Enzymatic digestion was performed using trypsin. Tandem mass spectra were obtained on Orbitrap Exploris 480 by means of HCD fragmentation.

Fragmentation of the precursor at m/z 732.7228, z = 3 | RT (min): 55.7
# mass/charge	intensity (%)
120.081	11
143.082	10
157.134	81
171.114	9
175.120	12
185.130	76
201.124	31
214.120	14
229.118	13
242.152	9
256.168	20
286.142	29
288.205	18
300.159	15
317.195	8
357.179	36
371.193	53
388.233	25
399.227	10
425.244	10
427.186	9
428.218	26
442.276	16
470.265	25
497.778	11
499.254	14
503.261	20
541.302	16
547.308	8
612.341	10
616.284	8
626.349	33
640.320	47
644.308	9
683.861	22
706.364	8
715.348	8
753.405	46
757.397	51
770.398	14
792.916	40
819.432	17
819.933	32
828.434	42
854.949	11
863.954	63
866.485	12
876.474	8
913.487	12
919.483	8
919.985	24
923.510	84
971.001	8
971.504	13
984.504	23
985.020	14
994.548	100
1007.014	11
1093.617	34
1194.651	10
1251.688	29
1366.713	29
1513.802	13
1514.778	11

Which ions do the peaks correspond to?
ion	m/z
y(1) +R	175.120
y(3) +AA	317.195
y(4) +A	388.233
y(5) +D	503.261
y(6) +H	640.320
y(7) +L	753.405
y(8) +L	866.485
y(9) +G	923.510
y(10) +A	994.548
y(10)++	497.778
y(11) +V	1093.617
y(11)++	547.308
y(13) +GT	1251.688
y(13)++	626.349
y(14) +D	1366.713
y(14)++	683.861
y(15)++ +F	757.397
y(16)++ +A	792.916
y(17)++ +A	828.434
y(18)++ +A	863.954
y(19)++ +V	913.487
y(20)++ +D	971.001
b(2) +AL	185.130
b(3) +A	256.168
b(4) +D	371.193
b(5) +V	470.265
b(6) +A	541.302
b(7) +A	612.341
y(17)-H2O++	819.432
y(18)-H2O++	854.949
a(2)	157.134
AA internal	143.082
VA internal	171.114
TV internal	201.124
AAA internal	214.120
VAA internal	242.152
ADV internal	286.142
LAD internal	300.159
ADVA internal	357.179
LADV internal	399.227
imm(F)	120.081
y(17)-H2O++ M+1	819.933
y(20)++ M+1	971.504

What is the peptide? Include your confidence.
1. ALADVAAAFDGTVAGLLHDAAAR (almost certain, 99%)

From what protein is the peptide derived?
Multidrug transporter AcrB (C3Y92_00850, A0A4P6HHP1, Solidesulfovibrio carbinolicus), residues 770 to 792.